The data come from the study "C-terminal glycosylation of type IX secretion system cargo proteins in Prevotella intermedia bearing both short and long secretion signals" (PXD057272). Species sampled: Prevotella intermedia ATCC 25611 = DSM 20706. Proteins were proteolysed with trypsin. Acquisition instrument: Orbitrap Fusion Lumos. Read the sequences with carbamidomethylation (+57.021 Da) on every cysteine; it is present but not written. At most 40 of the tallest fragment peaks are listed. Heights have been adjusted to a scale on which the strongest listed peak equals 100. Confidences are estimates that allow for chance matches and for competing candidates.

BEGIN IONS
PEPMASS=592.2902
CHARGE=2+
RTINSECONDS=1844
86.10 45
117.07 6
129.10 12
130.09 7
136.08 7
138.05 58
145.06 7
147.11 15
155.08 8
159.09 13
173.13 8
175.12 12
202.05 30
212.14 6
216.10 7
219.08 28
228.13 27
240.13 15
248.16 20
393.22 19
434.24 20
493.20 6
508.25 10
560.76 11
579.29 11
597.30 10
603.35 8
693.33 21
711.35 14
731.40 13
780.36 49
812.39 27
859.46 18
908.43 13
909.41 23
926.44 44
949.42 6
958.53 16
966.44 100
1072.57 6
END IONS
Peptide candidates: {"GSLNTNYWTK": "99%"}
Modified residues: none
Molecular formula: C53H78N14O17
Calculated mass: 1182.5669 Da
Precursor mass error: -0.9 ppm
Matched intensity: 48%
Bond coverage: 8 of 9
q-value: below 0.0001
Measured neutral mass: 1182.566 Da
Order not fixed by the main ion series: G1-S2
Matched peaks: 86.10 -> L/I immonium | 117.07 -> a2 | 129.10 -> y1-H2O | 130.09 -> y1-NH3 | 136.08 -> Y immonium | 145.06 -> b2 | 147.11 -> y1 | 159.09 -> W immonium | 216.10 -> int NT | 228.13 -> int LN | 240.13 -> b3-H2O | 248.16 -> y2 | 434.24 -> y3 | 493.20 -> int NTNY | 579.29 -> y4-H2O | 597.30 -> y4 | 693.33 -> y5-H2O | 711.35 -> y5 | 812.39 -> y6 | 908.43 -> y7-H2O | 909.41 -> y7-NH3 | 926.44 -> y7
Probably mixed in: AM[+15.9949]WSNADFAR (2+, m/z 592.76): 175.12 -> y1 | 219.08 -> b2 | 393.22 -> y3 | 508.25 -> y4 | 780.36 -> y7 | 966.44 -> y8